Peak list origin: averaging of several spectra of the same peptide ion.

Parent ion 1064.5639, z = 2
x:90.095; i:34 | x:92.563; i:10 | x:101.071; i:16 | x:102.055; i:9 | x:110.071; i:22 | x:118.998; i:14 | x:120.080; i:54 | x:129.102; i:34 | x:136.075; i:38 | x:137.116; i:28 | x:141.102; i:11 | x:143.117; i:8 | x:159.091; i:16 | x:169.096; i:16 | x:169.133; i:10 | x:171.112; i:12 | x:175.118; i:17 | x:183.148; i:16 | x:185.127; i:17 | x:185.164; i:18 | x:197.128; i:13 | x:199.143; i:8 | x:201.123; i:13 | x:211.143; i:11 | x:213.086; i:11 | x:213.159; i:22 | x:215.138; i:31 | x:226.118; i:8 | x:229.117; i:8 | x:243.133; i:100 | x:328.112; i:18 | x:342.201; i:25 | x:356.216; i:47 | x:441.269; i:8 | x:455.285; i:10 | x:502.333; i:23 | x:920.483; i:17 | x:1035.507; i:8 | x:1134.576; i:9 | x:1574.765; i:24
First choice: IEIVVPDDIVDTCVDTIIR
How sure: 0.99
Competing matches: n/a
Formula: C93H158N22O32S
Calculated mass: 2127.1133 Da
Bond coverage: 9 of 18
Protein match: Nitrogen regulatory protein P-II 1 (glnB, P0A9Z1)
Residues whose order the peaks leave open: I1-E2, P6-I9, T12-D15, T16-I18
Ions assigned:
  175.118 y1
  502.333 y4
  920.483 y8
  1035.507 y9
  1134.576 y10
  1574.765 y14
  243.133 b2
  356.216 b3
  455.285 b4
  215.138 a2
  328.112 int PDD
  342.201 int EIV
  441.269 int EIVV
  102.055 Imm-E

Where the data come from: This one is from Escherichia coli. Fragmentation mode: HCD.